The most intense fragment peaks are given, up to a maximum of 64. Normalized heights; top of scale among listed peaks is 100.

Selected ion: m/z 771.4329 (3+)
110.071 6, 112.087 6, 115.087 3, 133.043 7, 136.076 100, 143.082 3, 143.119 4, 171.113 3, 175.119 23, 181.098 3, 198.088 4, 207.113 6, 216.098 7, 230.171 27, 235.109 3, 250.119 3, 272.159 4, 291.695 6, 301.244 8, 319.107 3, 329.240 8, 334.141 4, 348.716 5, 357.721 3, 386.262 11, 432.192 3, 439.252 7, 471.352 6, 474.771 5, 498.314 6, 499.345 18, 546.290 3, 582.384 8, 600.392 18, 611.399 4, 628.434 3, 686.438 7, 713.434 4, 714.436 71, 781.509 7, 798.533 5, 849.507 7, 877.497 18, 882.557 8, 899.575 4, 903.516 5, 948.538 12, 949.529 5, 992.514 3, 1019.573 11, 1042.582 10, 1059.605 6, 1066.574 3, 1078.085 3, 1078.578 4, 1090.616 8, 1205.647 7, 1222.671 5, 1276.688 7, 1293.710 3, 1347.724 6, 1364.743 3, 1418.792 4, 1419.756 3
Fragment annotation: y1 (175.119), y5 (628.434), y7 (798.533), y8 (899.575), y9 (1059.605), y10 (1222.671), y11 (1293.710), y12 (1364.743), y18++ (992.514), b1 (329.240), b2 (386.262), b3 (499.345), b4 (600.392), b5 (714.436), b6 (877.497), b7 (948.538), b8 (1019.573), b9 (1090.616), y4-NH3 (498.314), y5-NH3 (611.399), y7-NH3 (781.509), y8-NH3 (882.557), y9-NH3 (1042.582), y10-NH3 (1205.647), y11-NH3 (1276.688), y12-NH3 (1347.724), b4-H2O (582.384), a1 (301.244), a3 (471.352), a5 (686.438), a6 (849.507), int. AA-CO (115.087), int. AA (143.082), int. GL-CO (143.119), int. GL (171.113), int. TN-H2O (198.088), int. YA-CO (207.113), int. TN (216.098), int. YA (235.109), int. GLT (272.159), int. C[Carbamidomethyl]TG (319.107), int. C[Carbamidomethyl]TGL (432.192), immonium R-NH3 (112.087), immonium C(cam) (133.043), immonium Y (136.076), cleaved tag (230.171)
Top hit: [TMT6plex]-VGLTNYAAAYC[Carbamidomethyl]TGLLLARR
Posterior probability: 99%
PTMs: a TMT 6/10/11-plex tag on the N-terminus and carbamidomethylation on C11 | Mass error: +4.1 ppm | Share of listed intensity explained: 87% | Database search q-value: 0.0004 | From protein: Large ribosomal subunit protein uL18 (Rpl5, P47962) | Protein positions: 90-108 | Organism: Mus musculus | Residues the ladder does not order: G13-L14, L15-R18

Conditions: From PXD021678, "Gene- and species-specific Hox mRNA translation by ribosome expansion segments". The analysed material came from Mus musculus. Enzyme used for proteolysis: trypsin. Measured on LTQ Orbitrap Elite (HCD).